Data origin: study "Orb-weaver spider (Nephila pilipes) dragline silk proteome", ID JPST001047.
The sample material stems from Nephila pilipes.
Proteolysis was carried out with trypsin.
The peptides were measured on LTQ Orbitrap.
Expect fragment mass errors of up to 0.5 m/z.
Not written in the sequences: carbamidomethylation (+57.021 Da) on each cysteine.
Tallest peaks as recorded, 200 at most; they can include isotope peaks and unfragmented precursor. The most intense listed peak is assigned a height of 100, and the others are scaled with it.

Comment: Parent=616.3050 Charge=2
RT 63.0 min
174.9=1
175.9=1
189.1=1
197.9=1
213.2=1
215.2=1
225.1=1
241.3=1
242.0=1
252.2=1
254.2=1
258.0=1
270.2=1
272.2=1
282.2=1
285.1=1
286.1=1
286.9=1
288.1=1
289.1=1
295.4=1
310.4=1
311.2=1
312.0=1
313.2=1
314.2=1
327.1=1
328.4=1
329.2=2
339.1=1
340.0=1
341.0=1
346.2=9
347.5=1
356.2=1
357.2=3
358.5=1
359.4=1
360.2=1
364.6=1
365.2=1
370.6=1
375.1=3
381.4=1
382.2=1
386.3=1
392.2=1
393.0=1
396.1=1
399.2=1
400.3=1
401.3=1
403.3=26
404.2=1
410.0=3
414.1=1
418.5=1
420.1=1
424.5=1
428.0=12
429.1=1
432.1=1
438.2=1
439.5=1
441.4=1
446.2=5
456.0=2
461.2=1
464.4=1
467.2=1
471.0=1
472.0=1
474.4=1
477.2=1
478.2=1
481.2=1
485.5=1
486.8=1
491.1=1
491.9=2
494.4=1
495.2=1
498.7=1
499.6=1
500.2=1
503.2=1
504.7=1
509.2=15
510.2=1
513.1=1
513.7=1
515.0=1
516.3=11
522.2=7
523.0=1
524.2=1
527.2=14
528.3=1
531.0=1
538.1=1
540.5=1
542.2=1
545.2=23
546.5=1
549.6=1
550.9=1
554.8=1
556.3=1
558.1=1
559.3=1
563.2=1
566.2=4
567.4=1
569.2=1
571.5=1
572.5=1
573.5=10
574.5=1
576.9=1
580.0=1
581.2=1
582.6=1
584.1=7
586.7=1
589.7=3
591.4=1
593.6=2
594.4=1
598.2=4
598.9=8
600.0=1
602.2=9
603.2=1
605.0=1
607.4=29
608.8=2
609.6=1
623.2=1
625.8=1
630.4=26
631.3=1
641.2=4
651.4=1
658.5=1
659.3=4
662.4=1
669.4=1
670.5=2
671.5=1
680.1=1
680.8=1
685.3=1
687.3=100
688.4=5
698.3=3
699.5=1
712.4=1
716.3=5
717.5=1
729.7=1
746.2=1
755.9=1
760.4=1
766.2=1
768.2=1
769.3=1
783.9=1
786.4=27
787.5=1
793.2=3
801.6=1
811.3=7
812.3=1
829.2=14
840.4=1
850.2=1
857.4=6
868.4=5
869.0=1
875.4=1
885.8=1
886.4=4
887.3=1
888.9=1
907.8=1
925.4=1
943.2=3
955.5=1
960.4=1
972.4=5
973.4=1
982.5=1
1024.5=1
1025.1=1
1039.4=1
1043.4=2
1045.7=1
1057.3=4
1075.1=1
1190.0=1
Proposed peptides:
1. STADAVGGGLGGNR - high
Molecular formula: C48H82N18O20
Calculated mass: 1230.5953 Da
Precursor error: +0.1 ppm
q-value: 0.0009
Protein: Uncharacterized protein (NPIL_72661, A0A8X6MMH5)
Location: 726-739
Species: Nephila pilipes
Observed mass: 1230.595 Da
Residues whose order the peaks leave open: S1-T2, G12-N13
Interpreted peaks: 687.3 -> y8, 607.4 -> precursor-H2O(2+), 786.4 -> y9, 630.4 -> y7, 403.3 -> y4, 545.2 -> b6, 527.2 -> b6-H2O, 829.2 -> b10, 428.0 -> b5-H2O, 516.3 -> y5, 573.5 -> y6, 602.2 -> b7, 346.2 -> y3, 584.1 -> b7-H2O, 522.2 -> y12(2+), 811.3 -> b10-H2O, 857.4 -> y10, 446.2 -> b5, 972.4 -> y11, 868.4 -> b11-H2O, 716.3 -> b9, 659.3 -> b8, 886.4 -> b11, 1057.3 -> b13, 641.2 -> b8-H2O, 698.3 -> b9-H2O, 357.2 -> b4-H2O, 375.1 -> b4, 1043.4 -> y12, 429.1 -> b5-H2O 13C, 574.5 -> y6 13C, 528.3 -> b6-H2O 13C, 631.3 -> y7 13C, 787.5 -> y9 13C, 603.2 -> b7 13C, 973.4 -> y11 13C, 812.3 -> b10-H2O 13C, 404.2 -> y4 13C, 887.3 -> b11 13C